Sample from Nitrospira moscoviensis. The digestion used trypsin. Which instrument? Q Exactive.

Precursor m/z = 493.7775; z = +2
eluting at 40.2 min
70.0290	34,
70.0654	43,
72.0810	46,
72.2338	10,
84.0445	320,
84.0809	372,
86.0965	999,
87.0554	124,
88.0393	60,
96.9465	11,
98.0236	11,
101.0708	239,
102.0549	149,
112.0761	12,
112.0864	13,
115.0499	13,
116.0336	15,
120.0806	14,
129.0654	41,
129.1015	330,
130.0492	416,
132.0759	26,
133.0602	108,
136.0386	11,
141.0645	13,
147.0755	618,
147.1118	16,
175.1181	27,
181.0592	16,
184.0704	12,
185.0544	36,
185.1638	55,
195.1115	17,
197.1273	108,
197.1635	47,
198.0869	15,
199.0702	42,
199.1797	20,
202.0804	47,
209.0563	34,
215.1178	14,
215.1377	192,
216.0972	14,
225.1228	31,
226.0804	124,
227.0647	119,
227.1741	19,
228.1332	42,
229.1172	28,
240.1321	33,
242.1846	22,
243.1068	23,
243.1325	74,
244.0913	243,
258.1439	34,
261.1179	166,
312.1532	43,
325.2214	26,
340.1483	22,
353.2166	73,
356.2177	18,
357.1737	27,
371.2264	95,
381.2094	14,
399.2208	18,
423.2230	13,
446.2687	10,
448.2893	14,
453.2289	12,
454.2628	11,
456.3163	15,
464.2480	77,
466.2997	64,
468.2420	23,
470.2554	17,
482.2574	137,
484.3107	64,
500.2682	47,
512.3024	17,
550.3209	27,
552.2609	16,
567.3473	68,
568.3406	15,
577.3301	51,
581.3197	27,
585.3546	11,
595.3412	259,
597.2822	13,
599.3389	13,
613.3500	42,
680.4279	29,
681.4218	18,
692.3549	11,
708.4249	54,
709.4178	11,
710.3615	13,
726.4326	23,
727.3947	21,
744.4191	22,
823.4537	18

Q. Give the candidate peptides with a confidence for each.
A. ELKELLNQ
Probability: 0.99
Other possibilities: none in contention

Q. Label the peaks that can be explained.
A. 84.0445: immonium E-H2O | 84.0809: immonium K-NH3 | 86.0965: immonium L/I | 87.0554: immonium N | 101.0708: immonium Q | 102.0549: a1 | 129.0654: y1-H2O | 130.0492: y1-NH3 | 147.0755: y1 | 199.1797: int LL-CO | 215.1377: a2 | 225.1228: b2-H2O | 227.1741: int LL | 228.1332: int LN | 240.1321: int KE-H2O | 242.1846: int LK | 243.1068: y2-H2O | 243.1325: b2 | 244.0913: y2-NH3 | 258.1439: int KE | 261.1179: y2 | 353.2166: b3-H2O | 356.2177: int ELL | 357.1737: y3-NH3 | 371.2264: b3 | 470.2554: y4-NH3 | 482.2574: b4-H2O | 484.3107: int LKEL | 500.2682: b4 | 585.3546: a5 | 595.3412: b5-H2O | 613.3500: b5 | 708.4249: b6-H2O | 726.4326: b6 | 727.3947: y6-NH3 | 744.4191: y6 | 823.4537: b7-NH3

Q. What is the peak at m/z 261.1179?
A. The ion observed at m/z 261.1179 is y2. It represents the last 2 residues (NQ), charge 1+.

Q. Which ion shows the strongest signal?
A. Peak m/z 86.0965 -> immonium L/I: the immonium ion of leucine or isoleucine.

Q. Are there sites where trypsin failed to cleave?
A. 1 (after K3).

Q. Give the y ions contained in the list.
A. y1, y2 and y6.